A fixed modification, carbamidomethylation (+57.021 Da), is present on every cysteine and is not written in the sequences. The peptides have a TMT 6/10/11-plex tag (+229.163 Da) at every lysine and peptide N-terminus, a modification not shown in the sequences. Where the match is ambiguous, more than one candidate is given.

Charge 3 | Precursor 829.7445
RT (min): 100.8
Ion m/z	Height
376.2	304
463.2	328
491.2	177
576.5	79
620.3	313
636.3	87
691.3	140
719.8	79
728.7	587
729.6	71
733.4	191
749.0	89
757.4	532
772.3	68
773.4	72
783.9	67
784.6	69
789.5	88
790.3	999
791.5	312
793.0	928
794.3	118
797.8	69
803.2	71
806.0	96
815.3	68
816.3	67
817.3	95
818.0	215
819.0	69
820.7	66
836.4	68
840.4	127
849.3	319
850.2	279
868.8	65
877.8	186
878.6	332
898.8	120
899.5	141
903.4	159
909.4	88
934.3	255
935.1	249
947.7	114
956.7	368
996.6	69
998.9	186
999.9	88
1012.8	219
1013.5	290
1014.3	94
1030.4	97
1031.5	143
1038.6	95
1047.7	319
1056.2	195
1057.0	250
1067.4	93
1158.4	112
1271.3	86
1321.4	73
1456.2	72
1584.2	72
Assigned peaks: 376.2 y_1 | 491.2 y_2 | 620.3 y_3 | 733.4 y_4 | 790.3 y_5 | 903.4 y_6 | 1031.5 y_8 | 836.4 b_6 | 996.6 b_7 | 1067.4 b_8 | 636.3 b_10++ | 728.7 b_12++ | 757.4 b_13++ | 793.0 b_14++ | 849.3 b_15++ | 877.8 b_16++ | 934.3 b_17++ | 1056.2 b_19++ | 772.3 y_5-H2O | 773.4 y_5-NH3 | 1013.5 y_8-H2O | 719.8 b_12-H2O++ | 783.9 b_14-H2O++ | 840.4 b_15-H2O++ | 868.8 b_16-H2O++ | 1047.7 b_19-H2O++ | 998.9 b_18++ or y_17-H2O++ | 791.5 y_5 isotope | 1014.3 y_8-H2O isotope
Putative peptide: GEGSFECAGFNAGAIGIEDK (0.99)
Formula: C102[13C]8H169N25[15N]2O36S | Calculated mass: 2486.2153 Da | Cleavages seen: 12 of 19 | Precursor neutral mass: 2486.212 Da | Order not shown by the fragments: G1-E6, G9-F10, N11-A12

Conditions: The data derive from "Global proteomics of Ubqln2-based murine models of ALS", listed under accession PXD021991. The study's record names Homo sapiens and Mus musculus. Recorded for this sample: material: hippocampus; tmt channels: Ubqln2 knockout and wild type littermates mixed; method: TMT10-plex SPS-MS3, Orbitrap Fusion; fraction: 1. Protein cleavage by trypsin. Fragmentation type: CID. Fragment masses are of low resolution, good to about 0.5 m/z.